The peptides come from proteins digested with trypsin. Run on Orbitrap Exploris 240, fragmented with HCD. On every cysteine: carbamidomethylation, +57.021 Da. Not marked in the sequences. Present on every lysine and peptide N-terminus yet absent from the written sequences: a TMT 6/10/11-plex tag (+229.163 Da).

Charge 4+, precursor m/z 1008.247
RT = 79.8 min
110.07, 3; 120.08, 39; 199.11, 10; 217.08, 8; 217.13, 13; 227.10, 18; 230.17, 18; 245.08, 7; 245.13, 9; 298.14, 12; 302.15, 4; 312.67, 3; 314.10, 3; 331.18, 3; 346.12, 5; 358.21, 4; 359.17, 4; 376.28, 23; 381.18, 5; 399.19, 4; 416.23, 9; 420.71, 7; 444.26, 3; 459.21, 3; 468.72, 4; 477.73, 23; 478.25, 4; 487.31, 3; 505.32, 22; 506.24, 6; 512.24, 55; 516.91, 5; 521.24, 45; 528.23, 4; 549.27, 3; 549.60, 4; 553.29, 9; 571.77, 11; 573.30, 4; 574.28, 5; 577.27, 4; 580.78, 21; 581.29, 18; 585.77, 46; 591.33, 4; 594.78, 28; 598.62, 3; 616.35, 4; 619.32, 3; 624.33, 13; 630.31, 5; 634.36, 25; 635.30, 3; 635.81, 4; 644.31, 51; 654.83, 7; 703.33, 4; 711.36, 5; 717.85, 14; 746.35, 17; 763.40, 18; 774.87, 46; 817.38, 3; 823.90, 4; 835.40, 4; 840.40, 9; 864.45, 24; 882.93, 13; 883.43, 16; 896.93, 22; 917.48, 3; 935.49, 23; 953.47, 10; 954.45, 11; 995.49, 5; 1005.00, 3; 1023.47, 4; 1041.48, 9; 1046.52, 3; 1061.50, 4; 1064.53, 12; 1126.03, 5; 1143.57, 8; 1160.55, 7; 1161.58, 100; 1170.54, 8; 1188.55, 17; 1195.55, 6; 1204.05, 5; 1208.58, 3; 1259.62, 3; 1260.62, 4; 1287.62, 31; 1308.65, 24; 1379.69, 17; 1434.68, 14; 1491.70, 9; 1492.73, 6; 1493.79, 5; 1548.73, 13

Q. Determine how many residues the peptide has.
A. Number of residues: 33.

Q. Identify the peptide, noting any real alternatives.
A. ADHASENSFVFGGPFLTDESSLLAFPEATEEEK
Conf.: secure, 99%

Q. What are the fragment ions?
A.
110.07: imm(H)
120.08: imm(F)
199.11: int PE-28
217.08: int SE
217.13: int PF-28
227.10: int PE
230.17: intact tag
245.08: int DE
245.13: int PF
298.14: int PEA
302.15: int GPF
312.67: b4(2+)
346.12: int TDE
358.21: int PFL
359.17: int FGGP
376.28: y1
399.19: int PEAT
416.23: b2
420.71: b6(2+)
459.21: int LTDE
468.72: b7-18(2+)
477.73: b7(2+)
487.31: y2-18
505.32: y2
512.24: b8-18(2+)
521.24: b8(2+)
528.23: int PEATE
553.29: b3
574.28: int PFLTD
581.29: y8(2+)
585.77: b9-18(2+)
594.78: b9(2+)
616.35: y3-18
624.33: b4
634.36: y3
635.30: b10-18(2+)
635.81: b10-18(2+) M+1
644.31: b10(2+)
654.83: y9(2+)
703.33: int PFLTDE
711.36: b5
717.85: b11(2+)
746.35: b12(2+)
763.40: y4
774.87: b13(2+)
840.40: b6
864.45: y5
896.93: b15(2+)
917.48: y6-18
935.49: y6
953.47: b16(2+)
954.45: b7
995.49: b17-17(2+)
1023.47: b8-18
1041.48: b8
1046.52: y7-18
1061.50: b18(2+)
1064.53: y7
1126.03: b19(2+)
1143.57: y8-18
1160.55: a9
1161.58: y8
1170.54: b9-18
1188.55: b9
1204.05: b21-18(2+)
1259.62: a10
1260.62: a10 M+1
1287.62: b10
1308.65: y9
1379.69: y10
1434.68: b11
1491.70: b12
1548.73: b13

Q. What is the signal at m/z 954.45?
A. The ion at m/z 954.45 is b7, corresponding to the first 7 residues (ADHASEN), charge 1+.

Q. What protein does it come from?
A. Carboxylesterase 3B (Ces3b, Q8VCU1), residues 458 to 490.